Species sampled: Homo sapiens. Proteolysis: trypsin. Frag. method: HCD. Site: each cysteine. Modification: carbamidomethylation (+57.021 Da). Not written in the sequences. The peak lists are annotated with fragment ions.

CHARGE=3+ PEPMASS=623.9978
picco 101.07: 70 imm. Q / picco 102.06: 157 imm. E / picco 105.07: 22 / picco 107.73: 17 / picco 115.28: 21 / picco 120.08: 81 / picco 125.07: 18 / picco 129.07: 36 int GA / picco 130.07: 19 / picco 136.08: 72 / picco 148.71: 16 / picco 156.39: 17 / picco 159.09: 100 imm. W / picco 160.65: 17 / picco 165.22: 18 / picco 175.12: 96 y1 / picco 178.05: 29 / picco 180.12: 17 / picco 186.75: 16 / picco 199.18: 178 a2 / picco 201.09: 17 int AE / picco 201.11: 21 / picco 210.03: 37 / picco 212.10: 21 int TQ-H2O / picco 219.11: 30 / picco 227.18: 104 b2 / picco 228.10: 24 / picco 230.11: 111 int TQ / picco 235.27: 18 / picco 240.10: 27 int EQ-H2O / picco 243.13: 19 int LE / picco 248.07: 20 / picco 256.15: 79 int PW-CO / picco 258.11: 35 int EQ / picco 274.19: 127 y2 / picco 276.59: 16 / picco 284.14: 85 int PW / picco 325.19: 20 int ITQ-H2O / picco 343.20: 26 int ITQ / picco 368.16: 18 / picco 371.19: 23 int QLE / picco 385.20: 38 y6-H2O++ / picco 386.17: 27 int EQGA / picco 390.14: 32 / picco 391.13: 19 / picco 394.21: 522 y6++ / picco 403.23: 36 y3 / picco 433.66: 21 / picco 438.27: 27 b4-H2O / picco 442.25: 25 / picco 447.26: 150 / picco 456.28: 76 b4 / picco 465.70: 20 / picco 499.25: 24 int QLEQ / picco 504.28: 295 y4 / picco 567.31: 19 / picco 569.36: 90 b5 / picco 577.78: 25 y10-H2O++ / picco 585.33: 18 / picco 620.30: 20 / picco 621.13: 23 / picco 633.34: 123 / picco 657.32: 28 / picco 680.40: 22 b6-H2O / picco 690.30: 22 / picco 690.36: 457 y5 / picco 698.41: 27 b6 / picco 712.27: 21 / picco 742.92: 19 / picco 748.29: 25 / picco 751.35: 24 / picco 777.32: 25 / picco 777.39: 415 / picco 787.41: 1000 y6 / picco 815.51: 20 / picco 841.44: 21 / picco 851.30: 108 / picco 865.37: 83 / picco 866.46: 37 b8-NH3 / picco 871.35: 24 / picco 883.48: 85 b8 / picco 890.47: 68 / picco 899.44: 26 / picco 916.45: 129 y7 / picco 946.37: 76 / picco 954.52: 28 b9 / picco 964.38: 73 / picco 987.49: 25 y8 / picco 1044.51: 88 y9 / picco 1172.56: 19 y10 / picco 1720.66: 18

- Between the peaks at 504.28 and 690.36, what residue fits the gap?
  The spacing comes out at 186.08. That corresponds to tryptophan (W), residue mass 186.08.

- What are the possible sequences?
  * LITQLEQGAEPWTEVR (prob. 99%)